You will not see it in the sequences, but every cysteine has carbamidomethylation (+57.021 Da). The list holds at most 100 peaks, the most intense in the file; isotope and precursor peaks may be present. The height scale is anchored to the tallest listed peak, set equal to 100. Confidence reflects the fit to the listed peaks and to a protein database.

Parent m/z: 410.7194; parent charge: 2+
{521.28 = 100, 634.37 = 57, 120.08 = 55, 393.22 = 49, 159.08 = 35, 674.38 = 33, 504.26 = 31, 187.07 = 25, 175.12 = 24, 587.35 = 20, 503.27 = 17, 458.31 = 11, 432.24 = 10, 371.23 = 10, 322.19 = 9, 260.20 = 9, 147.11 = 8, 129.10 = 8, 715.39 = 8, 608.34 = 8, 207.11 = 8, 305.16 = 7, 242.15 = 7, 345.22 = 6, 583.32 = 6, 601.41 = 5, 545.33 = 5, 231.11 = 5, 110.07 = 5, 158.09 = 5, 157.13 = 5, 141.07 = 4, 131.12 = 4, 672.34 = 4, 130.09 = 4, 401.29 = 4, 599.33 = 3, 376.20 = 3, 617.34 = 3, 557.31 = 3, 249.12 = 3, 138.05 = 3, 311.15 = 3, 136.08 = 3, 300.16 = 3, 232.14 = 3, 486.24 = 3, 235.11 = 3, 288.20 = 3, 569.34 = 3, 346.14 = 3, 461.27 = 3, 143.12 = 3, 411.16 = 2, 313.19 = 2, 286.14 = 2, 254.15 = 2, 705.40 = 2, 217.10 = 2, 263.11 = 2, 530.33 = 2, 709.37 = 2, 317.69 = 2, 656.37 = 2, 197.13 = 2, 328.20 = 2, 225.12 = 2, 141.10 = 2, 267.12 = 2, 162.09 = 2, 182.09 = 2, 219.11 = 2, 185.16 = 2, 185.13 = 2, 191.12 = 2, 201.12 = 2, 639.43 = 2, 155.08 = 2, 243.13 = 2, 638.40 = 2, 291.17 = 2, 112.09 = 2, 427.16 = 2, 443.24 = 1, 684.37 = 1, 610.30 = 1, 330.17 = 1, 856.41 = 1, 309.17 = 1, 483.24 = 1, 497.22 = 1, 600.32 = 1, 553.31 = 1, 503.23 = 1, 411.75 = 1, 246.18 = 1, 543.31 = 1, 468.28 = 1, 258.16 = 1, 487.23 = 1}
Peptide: DALQAFR (99%)
PTMs: none
Chemical formula: C36H57N11O11
Precursor mass error: +0.4 ppm
Peak annotations:
112.09  Imm-R-NH3
120.08  Imm-F
157.13  int. AL-CO
158.09  y1-NH3
159.08  a2
175.12  y1
185.13  int. AL
187.07  b2
191.12  int. AF-CO
219.11  int. AF
242.15  int. LQ
300.16  b3
305.16  y2-NH3
309.17  y5-NH3 2+
313.19  int. ALQ
317.69  y5 2+
322.19  y2
376.20  y3-NH3
393.22  y3
503.27  y4-H2O
504.26  y4-NH3
521.28  y4
617.34  y5-NH3
634.37  y5
705.40  y6

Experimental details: The digest was prepared with trypsin. The instrument in this experiment was Orbitrap Exploris 480.